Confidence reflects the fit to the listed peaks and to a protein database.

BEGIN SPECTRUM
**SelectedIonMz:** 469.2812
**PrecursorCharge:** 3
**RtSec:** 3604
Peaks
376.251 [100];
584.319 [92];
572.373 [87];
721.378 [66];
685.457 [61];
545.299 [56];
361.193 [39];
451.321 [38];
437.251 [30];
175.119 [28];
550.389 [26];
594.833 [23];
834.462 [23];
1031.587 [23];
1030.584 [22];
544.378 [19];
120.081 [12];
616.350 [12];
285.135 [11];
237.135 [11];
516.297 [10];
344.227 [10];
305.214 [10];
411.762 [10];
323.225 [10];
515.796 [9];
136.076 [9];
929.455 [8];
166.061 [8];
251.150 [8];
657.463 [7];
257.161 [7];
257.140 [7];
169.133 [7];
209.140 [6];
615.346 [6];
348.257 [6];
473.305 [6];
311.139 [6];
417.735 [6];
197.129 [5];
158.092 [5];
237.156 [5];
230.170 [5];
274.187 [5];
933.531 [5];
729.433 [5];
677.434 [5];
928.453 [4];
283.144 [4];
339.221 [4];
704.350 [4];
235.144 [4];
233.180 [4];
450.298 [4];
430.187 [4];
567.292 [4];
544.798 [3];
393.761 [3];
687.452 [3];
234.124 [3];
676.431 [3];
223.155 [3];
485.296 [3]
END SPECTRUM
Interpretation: (tmtpro)-APVLHFYVR
ID confidence: 99%
Modified residues: a TMTpro tag on the N-terminus
Molecular formula: C62[13C]7H105N15[15N]2O14
Matched intensity: 73%
Cleavages seen: 8 of 8
From protein: Phosphoribosylformylglycinamidine synthase (Pfas, Q5SUR0)
Protein positions: 2-10
Organism: Mus musculus
Precursor neutral mass: 1404.822 Da
Stretches of unproven order: none
Peak assignments: 376.251 [b1] | 584.319 [y4] | 572.373 [b3] | 721.378 [y5] | 685.457 [b4] | 361.193 [y5++] | 437.251 [y3] | 175.119 [y1] | 834.462 [y6] | 1031.587 [y8 13C] | 1030.584 [y8] | 544.378 [a3] | 120.081 [F immonium] | 285.135 [internal-HF] | 516.297 [y8++ 13C] | 305.214 [intact tag] | 411.762 [b5++] | 515.796 [y8++] | 136.076 [Y immonium] | 251.150 [internal-LH] | 657.463 [a4] | 257.161 [y2-NH3] | 257.140 [internal-HF-CO] | 169.133 [internal-PV-CO] | 348.257 [a1] | 473.305 [b2] | 311.139 [internal-FY] | 417.735 [y6++] | 197.129 [internal-PV] | 158.092 [y1-NH3] | 274.187 [y2] | 933.531 [y7] | 283.144 [internal-FY-CO] | 704.350 [y5-NH3] | 567.292 [y4-NH3] | 223.155 [internal-LH-CO] | 485.296 [b6++]

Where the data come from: The sample analysed here came from Mus musculus. Experimental condition: extract: streptavidin-enriched biotinylated proteins; fraction: fraction 11. Enzyme used for proteolysis: trypsin. Method used for fragmentation: HCD.